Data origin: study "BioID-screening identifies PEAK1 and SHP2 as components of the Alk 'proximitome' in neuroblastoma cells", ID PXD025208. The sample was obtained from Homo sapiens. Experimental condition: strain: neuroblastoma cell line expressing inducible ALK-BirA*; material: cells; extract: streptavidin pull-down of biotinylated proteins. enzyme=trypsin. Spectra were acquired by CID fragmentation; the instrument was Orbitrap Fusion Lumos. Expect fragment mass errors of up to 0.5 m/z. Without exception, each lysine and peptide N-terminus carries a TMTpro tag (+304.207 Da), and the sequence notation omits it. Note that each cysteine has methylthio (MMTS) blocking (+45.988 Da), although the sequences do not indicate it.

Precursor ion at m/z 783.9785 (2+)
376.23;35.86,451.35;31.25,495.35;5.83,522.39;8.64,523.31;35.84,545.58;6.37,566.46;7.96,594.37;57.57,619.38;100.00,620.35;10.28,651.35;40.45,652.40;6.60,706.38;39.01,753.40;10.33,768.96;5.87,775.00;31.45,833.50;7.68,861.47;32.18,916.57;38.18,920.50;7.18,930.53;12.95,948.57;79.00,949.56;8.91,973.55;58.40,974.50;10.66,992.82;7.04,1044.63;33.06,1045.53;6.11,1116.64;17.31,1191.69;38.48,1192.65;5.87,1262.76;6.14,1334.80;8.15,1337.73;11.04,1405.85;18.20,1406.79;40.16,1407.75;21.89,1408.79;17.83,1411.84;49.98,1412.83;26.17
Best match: AFAGPLSPAK, probability 0.99
Modifications: only the fixed ones; Theoretical neutral mass: 1565.9427 Da; Matched intensity: 76%; Backbone bonds with an ion: 8 of 9; Protein: Ankyrin repeat and LEM domain-containing protein 2 (ANKLE2, Q86XL3); Location: 522-531; Taxon: Homo sapiens; Precursor neutral mass: 1565.942 Da; Order not shown by the fragments: P5-L6
Fragment assignments: {"376.23": "b1", "451.35": "y1", "495.35": "a2", "522.39": "y2", "523.31": "b2", "566.46": "a3", "594.37": "b3", "619.38": "y3", "620.35": "y3+i", "651.35": "b4", "652.40": "b4+i", "706.38": "y4", "775.00": "precursor-H2O^2", "833.50": "a6", "861.47": "b6", "916.57": "y6", "920.50": "a7", "930.53": "b7-H2O", "948.57": "b7", "949.56": "b7+i", "973.55": "y7", "974.50": "y7+i", "1044.63": "y8", "1116.64": "b9", "1191.69": "y9", "1192.65": "y9+i"}